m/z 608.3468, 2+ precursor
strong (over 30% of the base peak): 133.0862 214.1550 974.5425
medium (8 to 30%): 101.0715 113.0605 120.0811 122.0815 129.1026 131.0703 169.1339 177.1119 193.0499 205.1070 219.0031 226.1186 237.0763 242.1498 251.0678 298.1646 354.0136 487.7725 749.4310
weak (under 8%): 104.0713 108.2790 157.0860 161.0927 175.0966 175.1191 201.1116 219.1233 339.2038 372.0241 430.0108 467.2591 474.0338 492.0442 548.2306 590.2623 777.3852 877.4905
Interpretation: [Carbamidomethyl]-AIPQLQGYLR (tentative, 40%)
Neutral mass: 1214.679 Da
Explained peaks:
| m/z | ion |
|---|---|
| 214.16 | a2 |
| 974.54 | y8 |
| 487.77 | y8^2+ |
| 101.07 | a1 |
| 226.12 | int(PQ) |
| 749.43 | y6 |
| 242.15 | b2 |
| 175.12 | y1 |
| 467.26 | b4 |
| 339.20 | b3 |
| 877.49 | y7 |

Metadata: Taxonomy: Homo sapiens. Experimental condition: material: CD4+ T helper cells (TH0 culture); treatment: no UV crosslinking; extract: oligo-dT RNA interactome capture eluate, RNase treated. For digestion, trypsin was used. The fragmentation method was HCD, and the measurements were made on Q Exactive HF.